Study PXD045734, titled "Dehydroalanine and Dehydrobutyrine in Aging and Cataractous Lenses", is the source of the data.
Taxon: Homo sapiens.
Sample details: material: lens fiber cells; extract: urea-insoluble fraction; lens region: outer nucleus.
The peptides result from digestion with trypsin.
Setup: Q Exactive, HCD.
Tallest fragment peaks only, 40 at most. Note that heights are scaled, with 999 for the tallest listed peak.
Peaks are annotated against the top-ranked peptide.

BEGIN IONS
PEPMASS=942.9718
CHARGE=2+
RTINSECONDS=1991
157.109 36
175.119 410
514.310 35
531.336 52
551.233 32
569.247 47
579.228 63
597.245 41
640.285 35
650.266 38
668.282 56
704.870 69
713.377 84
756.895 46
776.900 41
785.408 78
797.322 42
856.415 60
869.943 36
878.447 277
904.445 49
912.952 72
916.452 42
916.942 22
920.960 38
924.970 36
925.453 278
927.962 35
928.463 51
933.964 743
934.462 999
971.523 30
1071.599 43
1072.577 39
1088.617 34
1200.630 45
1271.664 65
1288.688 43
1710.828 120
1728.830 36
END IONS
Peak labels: 175.119 y1, 531.336 y4, 1088.617 y9, 1288.688 y11, 713.377 y12^2+, 756.895 y13^2+, 785.408 y14^2+, 878.447 y15^2+, 597.245 b5, 668.282 b6, 797.322 b7, 1710.828 b15, 157.109 y1-H2O, 514.310 y4-NH3, 1071.599 y9-NH3, 1200.630 y10-NH3, 1271.664 y11-NH3, 704.870 y12-NH3^2+, 776.900 y14-NH3^2+, 869.943 y15-NH3^2+, 579.228 b5-H2O, 650.266 b6-H2O, 569.247 a5, 640.285 a6, 933.964 parent-H2O^2+, 934.462 parent-NH3^2+
ID: EWGSHAQ(deam)TSQIQSIRR (0.45); EWGSHAQTSQIQ(deam)SIRR (0.35); EWGSHAQTSQ(deam)IQSIRR (0.20)
Localization is not certain.
Taxon: Homo sapiens
Neutral mass: 1883.929 Da